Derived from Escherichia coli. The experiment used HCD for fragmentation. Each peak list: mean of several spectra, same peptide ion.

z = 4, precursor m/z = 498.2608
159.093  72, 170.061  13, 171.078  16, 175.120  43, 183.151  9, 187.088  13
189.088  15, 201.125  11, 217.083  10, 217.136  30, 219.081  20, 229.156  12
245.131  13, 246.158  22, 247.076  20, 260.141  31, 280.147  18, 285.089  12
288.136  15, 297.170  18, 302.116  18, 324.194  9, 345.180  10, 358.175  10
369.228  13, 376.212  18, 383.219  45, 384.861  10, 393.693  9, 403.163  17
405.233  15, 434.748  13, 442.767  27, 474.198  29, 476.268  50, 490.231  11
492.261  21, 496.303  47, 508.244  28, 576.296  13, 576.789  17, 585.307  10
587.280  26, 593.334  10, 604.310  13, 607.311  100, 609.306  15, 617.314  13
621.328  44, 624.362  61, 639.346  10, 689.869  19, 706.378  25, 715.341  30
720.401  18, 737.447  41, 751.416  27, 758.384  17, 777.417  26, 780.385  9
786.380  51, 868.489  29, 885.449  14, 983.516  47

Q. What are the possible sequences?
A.
#1 SEKYIVTWDMLQIHAR - 0.99

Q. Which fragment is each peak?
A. 175.120 y1; 246.158 y2; 383.219 y3; 496.303 y4; 624.362 y5; 737.447 y6; 369.228 y6^2; 868.489 y7; 434.748 y7^2; 983.516 y8; 492.261 y8^2; 585.307 y9^2; 217.083 b2; 345.180 b3; 508.244 b4; 621.328 b5; 720.401 b6; 576.296 y9-H2O^2; 576.789 y9-NH3^2; 490.231 b4-H2O; 189.088 a2; 593.334 a5; 201.125 int VT; 217.136 int ML-CO; 219.081 int DM-CO; 245.131 int ML; 247.076 int DM; 260.141 int TW-CO; 288.136 int TW; 302.116 int WD; 403.163 int TWD; 159.093 immonium W

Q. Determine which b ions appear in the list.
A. b2, b3, b4, b5 and b6.